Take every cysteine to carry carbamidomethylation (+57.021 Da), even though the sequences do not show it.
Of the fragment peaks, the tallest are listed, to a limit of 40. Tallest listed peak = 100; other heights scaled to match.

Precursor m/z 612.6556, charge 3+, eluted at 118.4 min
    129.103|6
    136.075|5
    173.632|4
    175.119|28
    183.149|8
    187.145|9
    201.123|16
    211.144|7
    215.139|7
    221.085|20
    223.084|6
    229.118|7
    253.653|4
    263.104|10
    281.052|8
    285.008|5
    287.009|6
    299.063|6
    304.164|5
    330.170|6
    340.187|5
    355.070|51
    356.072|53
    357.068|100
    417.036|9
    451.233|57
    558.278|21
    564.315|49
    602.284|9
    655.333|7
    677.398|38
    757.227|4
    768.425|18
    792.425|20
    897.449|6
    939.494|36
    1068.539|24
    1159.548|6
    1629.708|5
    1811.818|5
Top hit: ITDLDPLEFDLLFER
Posterior probability: 90%
Close rivals: none found
Mods: none | Formula: C85H130N18O27 | Precursor mass error: +5.3 ppm | Explained intensity: 57% | Bonds covered: 12 of 14 | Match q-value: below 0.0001 | Taxon: Escherichia coli
Ions assigned:
  175.12 y1 +R
  304.16 y2 +E
  451.23 y3 +F
  564.32 y4 +L
  677.40 y5 +L
  792.43 y6 +D
  939.49 y7 +F
  1068.54 y8 +E
  215.14 b2 +IT
  330.17 b3 +D
  558.28 b5 +LD
  655.33 b6 +P
  768.43 b7 +L
  897.45 b8 +E
  1159.55 b10 +FD
  187.15 a2
  183.15 int(PL-CO)
  201.12 int(DL-CO)
  211.14 int(PL)
  229.12 int(DL)
  263.10 int(FD)
  340.19 int(PLE)
  602.28 int(PLEFD)

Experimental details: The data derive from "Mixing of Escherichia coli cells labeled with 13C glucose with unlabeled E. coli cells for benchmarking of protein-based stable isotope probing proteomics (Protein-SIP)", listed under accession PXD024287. The sample was obtained from Escherichia coli. Experimental condition: strain: K-12; material: cell pellet; medium: M9 minimal medium with glucose. The protease here was trypsin. Instrument: Q Exactive Plus; fragmentation: HCD.